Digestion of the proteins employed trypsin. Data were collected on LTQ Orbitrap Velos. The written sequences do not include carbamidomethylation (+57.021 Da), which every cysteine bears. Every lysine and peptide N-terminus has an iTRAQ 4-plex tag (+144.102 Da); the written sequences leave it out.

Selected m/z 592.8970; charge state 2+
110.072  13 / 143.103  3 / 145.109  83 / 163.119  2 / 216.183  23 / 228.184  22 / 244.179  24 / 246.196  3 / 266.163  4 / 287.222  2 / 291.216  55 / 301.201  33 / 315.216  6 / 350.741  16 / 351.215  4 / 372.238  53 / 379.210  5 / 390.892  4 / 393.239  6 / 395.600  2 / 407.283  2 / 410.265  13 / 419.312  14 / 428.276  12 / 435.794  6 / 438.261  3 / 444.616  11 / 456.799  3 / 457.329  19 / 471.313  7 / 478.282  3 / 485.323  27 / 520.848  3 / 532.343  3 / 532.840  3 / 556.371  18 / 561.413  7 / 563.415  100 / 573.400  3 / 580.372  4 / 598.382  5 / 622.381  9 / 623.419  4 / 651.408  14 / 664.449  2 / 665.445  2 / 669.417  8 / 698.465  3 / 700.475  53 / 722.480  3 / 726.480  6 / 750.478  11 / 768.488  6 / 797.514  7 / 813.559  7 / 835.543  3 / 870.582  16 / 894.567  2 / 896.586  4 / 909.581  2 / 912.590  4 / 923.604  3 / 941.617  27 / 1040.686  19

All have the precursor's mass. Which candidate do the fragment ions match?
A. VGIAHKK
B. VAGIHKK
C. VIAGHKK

Option B: VAGIHKK. Matches (b and y ions) = 10 for A, 14 for B and 9 for C.

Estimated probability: 0.98
Ions assigned:
  563.415 y2+
  145.109 cleaved tag
  291.216 y1+
  700.475 y3+
  372.238 b3+
  941.617 y6+
  485.323 b4+
  244.179 b1+
  216.183 a1+
  457.329 a4+
  870.582 y5+
  110.072 imm. H
  410.265 HK internal
  622.381 b5+
  471.313 y6++
  813.559 y4+
  315.216 b2+
  435.794 y5++
  379.210 AGIH internal
  580.372 GIHK internal
  287.222 a2+
  407.283 y4++